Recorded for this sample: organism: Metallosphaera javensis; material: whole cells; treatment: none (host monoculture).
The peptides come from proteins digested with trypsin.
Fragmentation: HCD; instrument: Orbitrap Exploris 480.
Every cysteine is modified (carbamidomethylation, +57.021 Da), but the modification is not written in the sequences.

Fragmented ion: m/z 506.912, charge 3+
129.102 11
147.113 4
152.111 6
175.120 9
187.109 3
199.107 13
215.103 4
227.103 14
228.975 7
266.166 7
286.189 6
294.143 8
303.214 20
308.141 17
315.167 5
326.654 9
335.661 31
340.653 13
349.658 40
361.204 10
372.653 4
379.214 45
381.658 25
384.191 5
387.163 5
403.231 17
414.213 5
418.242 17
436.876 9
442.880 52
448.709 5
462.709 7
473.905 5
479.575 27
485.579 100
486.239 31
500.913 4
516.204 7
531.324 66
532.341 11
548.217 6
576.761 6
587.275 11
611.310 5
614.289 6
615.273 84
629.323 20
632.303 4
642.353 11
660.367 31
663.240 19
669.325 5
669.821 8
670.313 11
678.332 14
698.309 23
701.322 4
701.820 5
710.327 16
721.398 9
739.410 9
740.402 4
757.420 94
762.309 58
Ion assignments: 147.113 (y1 +K); 303.214 (y2 +R); 152.111 (y2^2); 418.242 (y3 +D); 531.324 (y4 +L); 266.166 (y4^2); 660.367 (y5 +E); 757.420 (y6 +P); 379.214 (y6^2); 710.327 (y11^2); 215.103 (b2 +VD); 615.273 (b5 +RDE); 308.141 (b5^2); 762.309 (b6 +M[Oxidation]); 381.658 (b6^2); 129.102 (y1-H2O); 286.189 (y2-NH3); 642.353 (y5-H2O); 739.410 (y6-H2O); 678.332 (y11-CH4SO^2); 701.322 (y11-H2O^2); 701.820 (y11-NH3^2); 698.309 (b6-CH4SO); 372.653 (b6-H2O^2); 187.109 (a2); 587.275 (a5); 485.579 (p-CH4SO^3); 500.913 (p-H2O^3); 199.107 (int(PE-CO)); 227.103 (int(PE)); 387.163 (int(DRD)); 516.204 (int(DRDE)); 548.217 (int(RDEM[Oxidation])); 611.310 (int(PELDR))
Putative peptide: VDRDEM[Oxidation]PELDRK
Est. probability: 99%
Modified residues: oxidation on M6; Molecular formula: C61H103N19O24S; Theoretical neutral mass: 1517.7144 Da; Intensity explained: 66%; Cleavages seen: 9 of 11; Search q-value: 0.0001